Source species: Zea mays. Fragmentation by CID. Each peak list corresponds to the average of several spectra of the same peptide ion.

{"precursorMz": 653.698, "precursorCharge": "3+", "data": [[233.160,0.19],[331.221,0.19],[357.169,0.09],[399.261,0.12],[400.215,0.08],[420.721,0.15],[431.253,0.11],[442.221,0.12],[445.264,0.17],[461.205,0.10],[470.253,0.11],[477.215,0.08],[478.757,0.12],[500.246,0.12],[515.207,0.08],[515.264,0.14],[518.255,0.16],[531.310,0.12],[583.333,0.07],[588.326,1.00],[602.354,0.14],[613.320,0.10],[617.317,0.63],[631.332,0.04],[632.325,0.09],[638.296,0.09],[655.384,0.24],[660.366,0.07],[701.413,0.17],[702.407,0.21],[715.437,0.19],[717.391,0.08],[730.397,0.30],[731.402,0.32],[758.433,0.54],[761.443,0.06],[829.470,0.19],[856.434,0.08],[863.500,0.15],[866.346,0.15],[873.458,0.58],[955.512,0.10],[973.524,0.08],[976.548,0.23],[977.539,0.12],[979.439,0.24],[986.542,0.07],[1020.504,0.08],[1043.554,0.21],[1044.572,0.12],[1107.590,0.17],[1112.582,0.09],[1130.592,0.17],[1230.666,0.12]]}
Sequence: LFAADVLVSGLDGLGAEIAK (prob. 99%)
Modifications: none
Theoretical neutral mass: 1958.0724 Da
Order taken from the database: L1-D5, A16-K20
Fragment ions:
- y6, 588.33
- b6, 617.32
- y9, 873.46
- y8, 758.43
- b7, 730.40
- a7, 702.41
- y11, 1043.55
- a2, 233.16
- b8, 829.47
- y12, 1130.59
- y7, 701.41
- b5, 518.26
- internal VLVS, 399.26
- b5-H2O, 500.25
- y5, 531.31
- y11 iso1, 1044.57
- b10-H2O, 955.51
- internal AADV, 357.17
- y12-H2O, 1112.58
- b10, 973.52
- y9-NH3, 856.43
- y10, 986.54